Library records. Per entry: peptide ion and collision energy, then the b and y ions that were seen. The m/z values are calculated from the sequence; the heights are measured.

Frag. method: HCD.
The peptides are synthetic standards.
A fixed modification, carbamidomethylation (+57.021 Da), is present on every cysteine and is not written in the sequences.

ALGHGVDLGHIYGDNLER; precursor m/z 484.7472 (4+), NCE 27
304.162,999 (y2)
703.337,892 (y6)
703.347,892 (b14++)
584.620,725 (y16+++)
760.368,535 (b15++)
622.315,520 (y17+++)
417.246,461 (y3)
617.322,453 (b12++)
479.249,418 (b10++)
866.400,376 (y7)
779.386,279 (y14++)
175.119,223 (y1)
535.791,222 (b11++)
185.128,204 (b2)
531.289,175 (y4)
565.613,151 (y15+++)
650.326,150 (b7)
645.833,134 (b13++)
701.341,128 (y12++)
209.126,105 (y3++)
643.828,100 (y11++)
979.484,94 (y8)
535.299,76 (b6)
820.431,73 (b9)
379.209,68 (b4)
587.286,67 (y10++)
558.775,58 (y9++)
957.490,45 (b10)
750.876,44 (y13++)
1070.574,37 (b11)
325.666,35 (b7++)
266.148,33 (y4++)
436.230,31 (b5)
763.410,27 (b8)
490.246,23 (y8++)
469.233,19 (b14+++)
319.835,15 (b10+++)
433.704,12 (y7++)
816.910,11 (b16++)
382.208,11 (b8++)
268.153,10 (b6++)
430.891,9 (b13+++)
357.530,8 (b11+++)
152.584,4 (y2++)

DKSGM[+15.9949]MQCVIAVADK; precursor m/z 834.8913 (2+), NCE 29
669.814,999 (y12++)
1338.621,601 (y12)
333.177,525 (y3)
503.282,250 (y5)
244.129,194 (b2)
147.113,192 (y1)
262.140,174 (y2)
432.245,160 (y4)
777.378,147 (y14++)
616.366,146 (y6)
1134.565,136 (y10)
1003.524,105 (y9)
1425.653,74 (y13)
875.466,74 (y8)
1166.500,66 (b10)
619.272,64 (b11++)
1237.537,61 (b11)
1336.606,56 (b12)
331.161,53 (b3)
1053.416,53 (b9)

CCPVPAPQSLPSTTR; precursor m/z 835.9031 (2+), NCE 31
1154.616,999 (y11)
321.069,290 (b2)
1350.738,197 (y13)
986.527,160 (y9)
517.190,146 (b4)
493.767,125 (y9++)
577.812,93 (y11++)
561.299,86 (y5)
175.119,31 (y1)
761.415,28 (y7)
675.872,17 (y13++)
674.383,16 (y6)
685.280,15 (b6)
614.242,6 (b5)

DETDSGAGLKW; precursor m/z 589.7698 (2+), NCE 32
245.077,999 (b2)
934.463,736 (y9)
333.192,706 (y2)
718.388,535 (y7)
833.415,404 (y8)
631.356,277 (y6)
205.097,228 (y1)
503.298,214 (y4)
346.124,111 (b3)
574.335,85 (y5)
446.276,75 (y3)
733.263,68 (b8)
461.151,41 (b4)
548.183,33 (b5)
846.348,24 (b9)
676.242,21 (b7)
605.205,20 (b6)
467.735,11 (y9++)

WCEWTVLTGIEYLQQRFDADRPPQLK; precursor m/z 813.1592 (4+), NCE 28
796.760,999 (y20+++)
347.117,696 (b2)
1138.095,590 (y19++)
863.466,547 (y22+++)
1087.571,521 (y18++)
759.066,521 (y19+++)
968.507,494 (y24+++)
1194.637,457 (y20++)
925.492,433 (y23+++)
1002.518,424 (y16++)
476.160,394 (b3)
829.783,391 (y21+++)
725.383,357 (y18+++)
937.997,271 (y15++)
1059.061,178 (y17++)
462.767,160 (y8++)
1021.850,159 (y25+++)
856.466,140 (y14++)
799.924,121 (y13++)
862.355,117 (b6)
1244.171,113 (y21++)
369.735,106 (y6++)
1294.695,103 (y22++)
706.376,101 (y17+++)
735.894,89 (y12++)
662.239,72 (b4)
738.462,71 (y6)
625.667,69 (y15+++)
147.113,68 (y1)
668.681,61 (y16+++)
763.287,48 (b5)
582.361,42 (y5)
260.197,35 (y2)

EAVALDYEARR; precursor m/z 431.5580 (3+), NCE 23
497.259,999 (y8++)
461.741,556 (y7++)
405.199,332 (y6++)
546.793,250 (y9++)
347.685,96 (y5++)
201.087,40 (b2)
582.312,30 (y10++)
300.155,11 (b3)
201.632,9 (y3++)
175.119,7 (y1)
402.257,5 (y3)
266.154,3 (y4++)
371.193,2 (b4)
531.300,1 (y4)
809.390,1 (y6)
694.363,1 (y5)
331.220,1 (y2)

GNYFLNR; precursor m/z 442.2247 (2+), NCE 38
402.246,999 (y3)
175.119,853 (y1)
549.314,847 (y4)
712.378,386 (y5)
172.072,347 (b2)
289.162,292 (y2)
335.135,78 (b3)

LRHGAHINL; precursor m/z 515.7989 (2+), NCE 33
336.688,999 (b6++)
672.369,631 (b6)
450.252,442 (b8++)
535.310,250 (b5)
393.230,204 (b7++)
246.145,145 (y2)
785.453,120 (b7)
132.102,62 (y1)
761.405,42 (y7)
270.192,39 (b2)
464.273,38 (b4)

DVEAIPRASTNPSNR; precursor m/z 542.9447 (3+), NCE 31
706.866,999 (y13++)
642.344,491 (y12++)
550.284,431 (y10++)
215.103,171 (b2)
606.826,162 (y11++)
344.145,71 (b3)
473.247,65 (y4)
415.182,60 (b4)
175.119,28 (y1)
237.127,24 (y4++)
846.406,14 (y8)
587.290,11 (y5)
528.266,10 (b5)
501.757,9 (y9++)
688.337,7 (y6)
376.194,7 (y3)
289.162,5 (y2)
669.836,5 (b13++)
939.489,4 (b9)
294.148,3 (y5++)
520.772,3 (b10++)
625.319,3 (b6)

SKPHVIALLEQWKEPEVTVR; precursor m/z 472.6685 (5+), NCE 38
375.235,999 (y3)
474.303,574 (y4)
175.119,500 (y1)
700.399,363 (y6)
274.187,266 (y2)
846.520,263 (b8)
423.763,250 (b8++)
367.221,247 (b7++)
733.436,245 (b7)
450.246,149 (b4)
331.703,118 (b6++)
829.441,118 (y7)
549.314,112 (b5)
480.305,110 (b9++)
662.398,84 (b6)
603.346,79 (y5)
830.464,76 (b14++)
957.536,69 (y8)
959.604,69 (b9)
216.134,67 (b2)
275.161,60 (b5++)
544.827,44 (b10++)
586.330,43 (b15+++)
188.121,43 (y3++)
479.272,33 (y8++)
1088.646,33 (b10)
1216.705,29 (b11)
237.655,27 (y4++)
701.896,22 (b12++)
157.097,22 (b3++)
350.703,19 (y6++)

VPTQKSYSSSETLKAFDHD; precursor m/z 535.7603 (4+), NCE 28
680.988,999 (y18+++)
648.638,372 (y17+++)
668.804,155 (y12++)
134.045,149 (y1)
536.614,112 (b15+++)
625.288,98 (y11++)
793.852,89 (y14++)
604.236,72 (y5)
197.128,63 (b2)
614.955,54 (y16+++)
473.735,50 (y8++)
750.336,48 (y13++)
857.900,46 (y15++)
271.104,45 (y2)
732.331,44 (y6)
581.772,43 (y10++)
366.669,42 (y6++)
597.786,34 (b11++)
572.269,26 (y15+++)
641.362,24 (b6)
533.199,22 (y4)
648.309,18 (b12++)
845.415,17 (y7)
623.979,16 (b17+++)
423.211,15 (y7++)
921.929,14 (y16++)
386.131,12 (y3)
388.184,12 (y10+++)
402.716,11 (b7++)
446.232,11 (b8++)
302.622,10 (y5++)

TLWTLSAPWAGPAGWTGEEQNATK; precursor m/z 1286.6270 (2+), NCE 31
1799.835,999 (y17)
1445.666,996 (y14)
1388.644,475 (y13)
900.421,424 (y17++)
977.453,380 (y9)
1220.554,357 (y11)
1516.703,352 (y15)
876.406,315 (y8)
502.266,275 (b4)
401.218,270 (b3)
215.139,176 (b2)
690.342,146 (y6)
1163.533,139 (y10)
561.299,130 (y5)
615.350,118 (b5)
702.382,110 (b6)
1870.872,110 (y18)
433.241,106 (y4)
773.419,103 (b7)
319.198,88 (y3)
248.160,85 (y2)
935.940,70 (y18++)
1957.904,69 (y19)
819.384,54 (y7)
1702.782,54 (y16)
979.456,50 (y19++)
1291.591,47 (y12)
147.113,35 (y1)